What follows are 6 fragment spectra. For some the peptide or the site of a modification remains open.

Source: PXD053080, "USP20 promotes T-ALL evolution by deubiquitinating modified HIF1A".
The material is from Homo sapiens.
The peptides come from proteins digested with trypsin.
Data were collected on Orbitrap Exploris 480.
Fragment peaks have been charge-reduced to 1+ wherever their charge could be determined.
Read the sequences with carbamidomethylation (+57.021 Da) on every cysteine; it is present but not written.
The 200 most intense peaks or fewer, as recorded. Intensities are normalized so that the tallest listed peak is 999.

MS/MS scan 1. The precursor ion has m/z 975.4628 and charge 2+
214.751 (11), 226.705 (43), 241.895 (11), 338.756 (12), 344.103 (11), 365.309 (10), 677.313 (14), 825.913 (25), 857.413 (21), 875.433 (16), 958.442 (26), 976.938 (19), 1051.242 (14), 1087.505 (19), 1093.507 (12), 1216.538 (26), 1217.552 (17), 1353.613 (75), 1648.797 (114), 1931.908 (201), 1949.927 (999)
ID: EATPVVHETEPESGSQPR (confidence 0.90)
Fragment annotation: 857.413 is y8, 1087.505 is y10, 1216.538 is y11, 1353.613 is y12, 677.313 is y12++, 1648.797 is y15, 875.433 is y16++, 1093.507 is b10, 1949.927 is p

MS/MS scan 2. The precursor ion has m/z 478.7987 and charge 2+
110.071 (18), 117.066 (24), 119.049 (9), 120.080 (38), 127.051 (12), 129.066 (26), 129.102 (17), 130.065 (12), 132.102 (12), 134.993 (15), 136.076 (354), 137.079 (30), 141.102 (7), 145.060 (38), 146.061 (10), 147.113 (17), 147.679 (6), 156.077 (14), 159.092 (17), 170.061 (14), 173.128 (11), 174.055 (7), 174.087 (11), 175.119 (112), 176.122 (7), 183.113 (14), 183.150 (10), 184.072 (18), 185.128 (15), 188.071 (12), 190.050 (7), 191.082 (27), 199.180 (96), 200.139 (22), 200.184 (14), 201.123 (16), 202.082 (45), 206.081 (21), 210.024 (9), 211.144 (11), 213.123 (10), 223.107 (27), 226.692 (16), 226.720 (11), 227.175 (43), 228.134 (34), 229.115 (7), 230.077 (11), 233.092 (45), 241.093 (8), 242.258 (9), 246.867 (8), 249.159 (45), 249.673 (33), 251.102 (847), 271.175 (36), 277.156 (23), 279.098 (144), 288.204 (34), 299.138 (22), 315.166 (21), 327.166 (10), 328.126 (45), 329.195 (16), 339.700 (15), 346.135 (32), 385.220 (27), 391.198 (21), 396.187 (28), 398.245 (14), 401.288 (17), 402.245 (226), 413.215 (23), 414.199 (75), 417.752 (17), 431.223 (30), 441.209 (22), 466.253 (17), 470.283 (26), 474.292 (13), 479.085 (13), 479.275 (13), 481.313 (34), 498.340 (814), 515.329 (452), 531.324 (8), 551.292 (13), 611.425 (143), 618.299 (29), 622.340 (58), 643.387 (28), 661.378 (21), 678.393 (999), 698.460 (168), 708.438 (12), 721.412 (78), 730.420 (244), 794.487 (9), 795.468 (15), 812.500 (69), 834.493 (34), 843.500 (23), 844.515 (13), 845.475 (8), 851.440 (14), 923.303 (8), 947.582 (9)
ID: LLSQNLLR (confidence 0.99)
Fragment annotation: 175.119 is y1, 288.204 is y2, 401.288 is y3, 515.329 is y4, 643.387 is y5, 730.420 is y6, 843.500 is y7, 227.175 is b2, 271.175 is y2-NH3, 199.180 is a2, 470.283 is p-NH3++, 176.122 is y1 M+1, 200.184 is a2 M+1

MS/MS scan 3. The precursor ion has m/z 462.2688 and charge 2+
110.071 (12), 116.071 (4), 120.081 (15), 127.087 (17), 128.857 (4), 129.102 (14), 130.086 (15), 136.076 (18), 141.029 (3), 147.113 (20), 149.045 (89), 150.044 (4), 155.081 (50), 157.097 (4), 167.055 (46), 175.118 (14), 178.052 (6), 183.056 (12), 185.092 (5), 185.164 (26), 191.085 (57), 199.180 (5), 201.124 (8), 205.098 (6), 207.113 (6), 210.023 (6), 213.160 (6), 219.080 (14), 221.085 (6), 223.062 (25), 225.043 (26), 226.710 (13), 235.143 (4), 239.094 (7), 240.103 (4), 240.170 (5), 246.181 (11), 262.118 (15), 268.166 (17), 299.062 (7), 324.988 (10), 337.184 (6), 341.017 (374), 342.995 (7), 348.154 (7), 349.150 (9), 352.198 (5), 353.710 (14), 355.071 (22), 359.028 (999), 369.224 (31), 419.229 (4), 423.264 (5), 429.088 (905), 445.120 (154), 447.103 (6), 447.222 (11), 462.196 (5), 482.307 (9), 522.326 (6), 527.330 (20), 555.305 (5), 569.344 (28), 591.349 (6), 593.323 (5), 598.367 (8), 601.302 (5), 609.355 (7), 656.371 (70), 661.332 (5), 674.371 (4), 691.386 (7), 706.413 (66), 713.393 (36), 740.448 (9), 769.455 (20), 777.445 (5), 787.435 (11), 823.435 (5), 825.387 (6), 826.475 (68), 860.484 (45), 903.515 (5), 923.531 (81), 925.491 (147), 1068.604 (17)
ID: PGLSSLPPR (confidence 0.90)
Fragment annotation: 175.118 is y1, 369.224 is y3, 482.307 is y4, 569.344 is y5, 656.371 is y6, 769.455 is y7, 826.475 is y8, 155.081 is b2, 268.166 is b3, 352.198 is y3-NH3, 337.184 is b4-H2O, 127.087 is a2, 240.170 is a3, 923.531 is p

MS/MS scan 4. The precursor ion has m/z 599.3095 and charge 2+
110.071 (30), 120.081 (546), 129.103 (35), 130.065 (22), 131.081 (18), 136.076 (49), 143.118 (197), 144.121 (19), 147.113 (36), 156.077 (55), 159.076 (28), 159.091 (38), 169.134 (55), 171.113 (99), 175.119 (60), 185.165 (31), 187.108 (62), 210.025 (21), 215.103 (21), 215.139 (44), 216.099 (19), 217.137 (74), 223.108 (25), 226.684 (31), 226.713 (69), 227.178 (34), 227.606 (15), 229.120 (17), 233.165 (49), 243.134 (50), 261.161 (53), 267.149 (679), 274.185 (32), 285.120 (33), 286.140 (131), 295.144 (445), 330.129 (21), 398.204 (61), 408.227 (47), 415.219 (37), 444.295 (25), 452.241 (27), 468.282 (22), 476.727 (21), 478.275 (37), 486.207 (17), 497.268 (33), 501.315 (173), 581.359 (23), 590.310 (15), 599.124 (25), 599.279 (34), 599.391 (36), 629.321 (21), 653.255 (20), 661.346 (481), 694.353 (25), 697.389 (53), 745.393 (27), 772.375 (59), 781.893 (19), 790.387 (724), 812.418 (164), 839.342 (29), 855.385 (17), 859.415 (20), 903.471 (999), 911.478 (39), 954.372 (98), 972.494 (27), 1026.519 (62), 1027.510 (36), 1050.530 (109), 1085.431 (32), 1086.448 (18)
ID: FFLECGGLVR (confidence 0.99)
Fragment annotation: 175.119 is y1, 274.185 is y2, 444.295 is y4, 501.315 is y5, 661.346 is y6, 790.387 is y7, 903.471 is y8, 452.241 is y8++, 295.144 is b2, 408.227 is b3, 772.375 is y7-H2O, 267.149 is a2, 143.118 is int GL-CO, 171.113 is int GL, 215.139 is int LE-CO, 233.165 is int FL-CO, 243.134 is int LE, 261.161 is int FL, 120.081 is imm(F), 144.121 is int GL-CO M+1

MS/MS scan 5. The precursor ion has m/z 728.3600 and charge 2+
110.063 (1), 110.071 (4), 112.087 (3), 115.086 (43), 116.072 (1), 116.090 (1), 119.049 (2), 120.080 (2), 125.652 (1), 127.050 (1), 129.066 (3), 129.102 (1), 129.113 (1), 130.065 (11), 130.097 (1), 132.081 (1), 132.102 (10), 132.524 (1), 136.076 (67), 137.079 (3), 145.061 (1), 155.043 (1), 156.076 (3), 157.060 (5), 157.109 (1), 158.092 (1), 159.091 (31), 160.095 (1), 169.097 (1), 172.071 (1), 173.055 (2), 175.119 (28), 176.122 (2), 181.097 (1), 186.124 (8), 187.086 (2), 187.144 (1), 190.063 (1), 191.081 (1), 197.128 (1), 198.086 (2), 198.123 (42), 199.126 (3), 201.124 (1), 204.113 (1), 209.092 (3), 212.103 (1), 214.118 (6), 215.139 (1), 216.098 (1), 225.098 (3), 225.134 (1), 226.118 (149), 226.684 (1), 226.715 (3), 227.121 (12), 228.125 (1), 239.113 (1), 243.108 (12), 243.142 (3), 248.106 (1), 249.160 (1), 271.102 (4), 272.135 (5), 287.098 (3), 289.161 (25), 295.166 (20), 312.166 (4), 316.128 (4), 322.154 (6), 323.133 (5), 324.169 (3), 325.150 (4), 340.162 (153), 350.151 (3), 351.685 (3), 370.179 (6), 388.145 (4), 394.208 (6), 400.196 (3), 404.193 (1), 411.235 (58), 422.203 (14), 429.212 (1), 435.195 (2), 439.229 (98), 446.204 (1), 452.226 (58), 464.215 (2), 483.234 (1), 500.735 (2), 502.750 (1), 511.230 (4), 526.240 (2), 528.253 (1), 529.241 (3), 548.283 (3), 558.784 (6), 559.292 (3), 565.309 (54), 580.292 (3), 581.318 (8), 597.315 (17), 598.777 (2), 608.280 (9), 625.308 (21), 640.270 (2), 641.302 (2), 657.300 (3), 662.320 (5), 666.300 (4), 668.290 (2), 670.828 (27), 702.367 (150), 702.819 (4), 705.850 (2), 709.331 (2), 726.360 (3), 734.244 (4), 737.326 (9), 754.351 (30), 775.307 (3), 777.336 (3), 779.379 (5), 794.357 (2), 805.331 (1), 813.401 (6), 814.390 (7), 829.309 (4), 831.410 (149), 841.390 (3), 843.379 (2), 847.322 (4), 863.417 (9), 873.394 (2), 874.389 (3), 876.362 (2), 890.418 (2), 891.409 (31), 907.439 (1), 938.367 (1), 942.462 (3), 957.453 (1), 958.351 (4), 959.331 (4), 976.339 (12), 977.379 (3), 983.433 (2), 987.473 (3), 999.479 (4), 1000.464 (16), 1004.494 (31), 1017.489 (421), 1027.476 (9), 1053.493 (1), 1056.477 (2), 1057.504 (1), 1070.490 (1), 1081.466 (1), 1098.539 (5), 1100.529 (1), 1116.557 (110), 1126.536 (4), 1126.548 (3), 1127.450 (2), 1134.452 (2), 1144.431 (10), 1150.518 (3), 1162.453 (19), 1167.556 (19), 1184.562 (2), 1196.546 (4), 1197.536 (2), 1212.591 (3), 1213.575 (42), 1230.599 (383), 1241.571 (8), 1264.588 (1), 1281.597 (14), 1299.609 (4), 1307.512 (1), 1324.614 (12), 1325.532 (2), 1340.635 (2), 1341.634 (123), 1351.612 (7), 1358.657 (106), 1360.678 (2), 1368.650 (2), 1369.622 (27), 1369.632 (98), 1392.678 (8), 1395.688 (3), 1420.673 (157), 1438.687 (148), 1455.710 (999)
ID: PQNVWEHLYNR (confidence 0.99)
Fragment annotation: 175.119 is y1, 289.161 is y2, 452.226 is y3, 565.309 is y4, 702.367 is y5, 351.685 is y5++, 831.410 is y6, 1017.489 is y7, 1116.557 is y8, 558.784 is y8++, 1230.599 is y9, 1358.657 is y10, 226.118 is b2, 340.162 is b3, 439.229 is b4, 625.308 is b5, 754.351 is b6, 891.409 is b7, 446.204 is b7++, 1004.494 is b8, 502.750 is b8++, 1167.556 is b9, 1281.597 is b10, 641.302 is b10++, 157.109 is y1-H2O, 158.092 is y1-NH3, 272.135 is y2-NH3, 435.195 is y3-NH3, 548.283 is y4-NH3, 813.401 is y6-H2O, 814.390 is y6-NH3, 999.479 is y7-H2O, 1000.464 is y7-NH3, 500.735 is y7-NH3++, 1098.539 is y8-H2O, 1212.591 is y9-H2O, 1213.575 is y9-NH3, 1340.635 is y10-H2O, 1341.634 is y10-NH3, 670.828 is y10-H2O++, 209.092 is b2-NH3, 322.154 is b3-H2O, 323.133 is b3-NH3, 422.203 is b4-NH3, 608.280 is b5-NH3, 737.326 is b6-NH3, 873.394 is b7-H2O, 874.389 is b7-NH3, 987.473 is b8-NH3, 198.123 is a2, 312.166 is a3, 411.235 is a4, 597.315 is a5, 726.360 is a6, 863.417 is a7, 1455.710 is p, 186.124 is int NV-CO, 214.118 is int NV, 243.108 is int QN, 316.128 is int WE, 400.196 is int NVW, 528.253 is int QNVW, 529.241 is int NVWE, 110.071 is imm(H), 112.087 is imm(R-NH3), 129.113 is imm(R), 136.076 is imm(Y), 159.091 is imm(W), 137.079 is imm(Y) M+1, 160.095 is imm(W) M+1, 176.122 is y1 M+1, 199.126 is a2 M+1, 227.121 is b2 M+1, 228.125 is b2 M+2

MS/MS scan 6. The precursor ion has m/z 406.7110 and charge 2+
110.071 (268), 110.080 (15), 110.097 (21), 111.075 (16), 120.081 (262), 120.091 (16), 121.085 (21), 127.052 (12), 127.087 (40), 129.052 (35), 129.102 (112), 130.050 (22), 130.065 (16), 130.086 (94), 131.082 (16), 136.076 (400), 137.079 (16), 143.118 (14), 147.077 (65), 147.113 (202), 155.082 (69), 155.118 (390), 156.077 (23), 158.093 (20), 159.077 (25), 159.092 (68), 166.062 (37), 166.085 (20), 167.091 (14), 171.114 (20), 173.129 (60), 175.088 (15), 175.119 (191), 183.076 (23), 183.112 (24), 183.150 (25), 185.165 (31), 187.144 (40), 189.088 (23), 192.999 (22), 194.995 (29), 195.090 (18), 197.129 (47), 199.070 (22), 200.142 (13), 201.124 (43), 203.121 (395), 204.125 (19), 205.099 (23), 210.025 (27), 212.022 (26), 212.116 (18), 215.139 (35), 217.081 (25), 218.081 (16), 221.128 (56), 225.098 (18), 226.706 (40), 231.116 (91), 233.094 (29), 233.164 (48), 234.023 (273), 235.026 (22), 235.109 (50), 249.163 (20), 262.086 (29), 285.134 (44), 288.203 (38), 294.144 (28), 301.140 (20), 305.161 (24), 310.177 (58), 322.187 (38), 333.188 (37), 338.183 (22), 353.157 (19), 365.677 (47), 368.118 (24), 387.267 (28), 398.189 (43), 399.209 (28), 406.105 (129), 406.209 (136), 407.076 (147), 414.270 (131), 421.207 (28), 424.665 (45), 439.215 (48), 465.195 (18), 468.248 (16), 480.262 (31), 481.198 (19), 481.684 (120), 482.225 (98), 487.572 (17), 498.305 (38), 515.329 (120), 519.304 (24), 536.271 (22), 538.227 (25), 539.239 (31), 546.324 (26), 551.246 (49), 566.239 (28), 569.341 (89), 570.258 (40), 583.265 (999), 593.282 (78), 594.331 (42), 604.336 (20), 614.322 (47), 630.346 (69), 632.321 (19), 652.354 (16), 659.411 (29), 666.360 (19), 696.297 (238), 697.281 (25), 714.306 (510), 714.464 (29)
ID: KTSGEYK (confidence 0.80); alternatively anything else (confidence 0.20)
Fragment annotation: 147.113 is y1, 310.177 is y2, 439.215 is y3, 583.265 is y5, 129.102 is y1-H2O, 130.086 is y1-NH3, 421.207 is y3-H2O, 566.239 is y5-NH3, 136.076 is imm(Y), 137.079 is imm(Y) M+1